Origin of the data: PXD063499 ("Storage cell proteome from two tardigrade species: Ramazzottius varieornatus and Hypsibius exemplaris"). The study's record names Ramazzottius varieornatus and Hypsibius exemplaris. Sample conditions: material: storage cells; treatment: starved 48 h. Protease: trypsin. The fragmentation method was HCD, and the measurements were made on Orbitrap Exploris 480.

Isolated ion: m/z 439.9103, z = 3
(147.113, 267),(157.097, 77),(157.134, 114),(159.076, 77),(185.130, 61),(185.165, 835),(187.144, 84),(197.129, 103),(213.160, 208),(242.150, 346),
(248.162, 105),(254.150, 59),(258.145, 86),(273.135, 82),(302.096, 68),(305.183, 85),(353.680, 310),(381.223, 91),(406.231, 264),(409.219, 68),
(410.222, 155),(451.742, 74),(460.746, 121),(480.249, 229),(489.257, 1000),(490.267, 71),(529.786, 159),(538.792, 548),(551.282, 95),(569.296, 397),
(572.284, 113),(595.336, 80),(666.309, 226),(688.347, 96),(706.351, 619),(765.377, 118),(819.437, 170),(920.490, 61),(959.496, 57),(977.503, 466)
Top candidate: GALVGTIHYTGTK 99%
Elemental formula: C59H96N16O18; Precursor mass error: +0.2 ppm; Explained intensity: 88%; Bonds covered: 11 of 12; Observed mass: 1316.709 Da; Specificity: one end was not made by the enzyme
Fragment matches:
- y1, 147.11
- int VG, 157.10
- int AL-CO, 157.13
- int GT, 159.08
- int AL, 185.13
- int LV-CO, 185.17
- int LV, 213.16
- b3, 242.15
- y2, 248.16
- int VGT, 258.15
- y3, 305.18
- y6 2+, 353.68
- y4, 406.23
- int GTIH, 409.22
- y7 2+, 410.22
- y8-H2O 2+, 451.74
- y8 2+, 460.75
- y9-H2O 2+, 480.25
- y9 2+, 489.26
- y10-H2O 2+, 529.79
- y10 2+, 538.79
- y5-H2O, 551.28
- y5, 569.30
- y11 2+, 595.34
- y6-H2O, 688.35
- y6, 706.35
- y7, 819.44
- y8, 920.49
- y9-H2O, 959.50
- y9, 977.50